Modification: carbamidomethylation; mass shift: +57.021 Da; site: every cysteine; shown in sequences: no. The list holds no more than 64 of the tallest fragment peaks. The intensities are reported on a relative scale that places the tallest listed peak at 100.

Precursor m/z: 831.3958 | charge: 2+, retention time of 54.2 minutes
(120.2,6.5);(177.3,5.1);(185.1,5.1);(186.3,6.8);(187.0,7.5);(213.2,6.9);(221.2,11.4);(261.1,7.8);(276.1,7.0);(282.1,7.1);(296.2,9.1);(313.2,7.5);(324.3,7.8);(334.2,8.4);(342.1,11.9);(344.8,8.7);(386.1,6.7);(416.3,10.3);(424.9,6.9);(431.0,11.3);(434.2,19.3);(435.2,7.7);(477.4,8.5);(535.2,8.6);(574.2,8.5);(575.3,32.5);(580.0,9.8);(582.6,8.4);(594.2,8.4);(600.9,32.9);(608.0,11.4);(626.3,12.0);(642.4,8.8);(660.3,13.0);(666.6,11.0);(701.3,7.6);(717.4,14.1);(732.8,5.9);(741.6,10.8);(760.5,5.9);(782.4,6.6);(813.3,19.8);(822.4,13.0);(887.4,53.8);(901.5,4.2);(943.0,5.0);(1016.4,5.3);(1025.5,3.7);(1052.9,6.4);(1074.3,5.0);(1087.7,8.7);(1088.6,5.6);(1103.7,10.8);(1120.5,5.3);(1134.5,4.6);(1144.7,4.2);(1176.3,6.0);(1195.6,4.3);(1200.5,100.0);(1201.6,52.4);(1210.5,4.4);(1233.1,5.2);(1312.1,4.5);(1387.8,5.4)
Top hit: AGFGEPSEPSQPVMTK
Confidence: 0.90
Formula: C72H112N18O25S; Theoretical neutral mass: 1660.7767 Da; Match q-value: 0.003; From protein: Titin isoform X1 (ttn.2, A0AC58GHF7); Location: 19351-19366; Protein's organism: Danio rerio; Neutral mass: 1660.777 Da; Order not shown by the fragments: A1-F3, G4-E5, P9-Q11, P12-K16
Fragment matches: {"1200.5": "y11", "887.4": "y8", "1201.6": "y11 isotope", "600.9": "y11^2", "575.3": "y5", "434.2": "a5", "822.4": "parent-H2O^2", "1103.7": "y10", "276.1": "b3", "120.2": "imm. F", "1016.4": "y9"}

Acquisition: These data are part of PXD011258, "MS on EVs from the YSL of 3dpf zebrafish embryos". Species of origin: Danio rerio. For digestion, trypsin was used. Instrument: LTQ Orbitrap (fragmentation by HCD). Expect fragment mass errors of up to 0.5 m/z.